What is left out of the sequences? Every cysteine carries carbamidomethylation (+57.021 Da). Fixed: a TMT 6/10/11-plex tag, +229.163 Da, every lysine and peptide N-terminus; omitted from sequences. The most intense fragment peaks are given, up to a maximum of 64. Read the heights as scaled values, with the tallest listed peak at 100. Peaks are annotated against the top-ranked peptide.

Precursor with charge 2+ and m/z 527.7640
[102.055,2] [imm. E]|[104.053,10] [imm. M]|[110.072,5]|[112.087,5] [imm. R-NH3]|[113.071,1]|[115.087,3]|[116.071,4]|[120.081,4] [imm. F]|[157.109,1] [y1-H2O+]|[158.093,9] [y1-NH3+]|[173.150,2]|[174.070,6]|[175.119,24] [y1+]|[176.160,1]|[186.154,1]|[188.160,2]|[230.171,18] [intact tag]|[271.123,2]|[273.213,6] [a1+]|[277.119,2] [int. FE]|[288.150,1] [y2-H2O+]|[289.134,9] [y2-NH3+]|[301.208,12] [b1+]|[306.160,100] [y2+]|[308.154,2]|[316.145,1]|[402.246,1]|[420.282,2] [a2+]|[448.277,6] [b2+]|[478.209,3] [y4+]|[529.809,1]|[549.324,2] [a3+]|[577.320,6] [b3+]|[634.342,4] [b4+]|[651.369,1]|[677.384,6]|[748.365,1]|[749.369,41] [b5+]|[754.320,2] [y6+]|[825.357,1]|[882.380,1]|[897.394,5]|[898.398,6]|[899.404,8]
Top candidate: AFEGDMR
Confidence: 0.99
Modifications: only the fixed ones | Formula: C42[13C]4H72N11[15N]O14S | Calculated monoisotopic mass: 1053.5116 Da | Cleavages seen: 6 of 6 | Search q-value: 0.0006 | Protein: 3beta-hydroxysteroid dehydrogenase type I (hsd3b1, B9UN12) | Protein positions: 60-66 | Protein's organism: Oreochromis niloticus | Neutral mass: 1053.513 Da | Order not fixed by the main ion series: none

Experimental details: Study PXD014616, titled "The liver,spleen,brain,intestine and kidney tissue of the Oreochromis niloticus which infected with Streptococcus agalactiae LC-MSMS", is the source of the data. The sample derives from Oreochromis niloticus niloticus. Nile tilapia were infected with a virulent Streptococcus agalactiae strain (HN016) or its attenuated passage-derived strain (YM001), alongside uninfected controls, to study how the pathogen causes acute meningitis. Host tissues were analysed by TMT-labelled quantitative proteomics with high-pH peptide fractionation. Conditions of this sample: fraction: 5. The proteins were cleaved with trypsin. MS2 spectra: HCD, acquired on Q Exactive.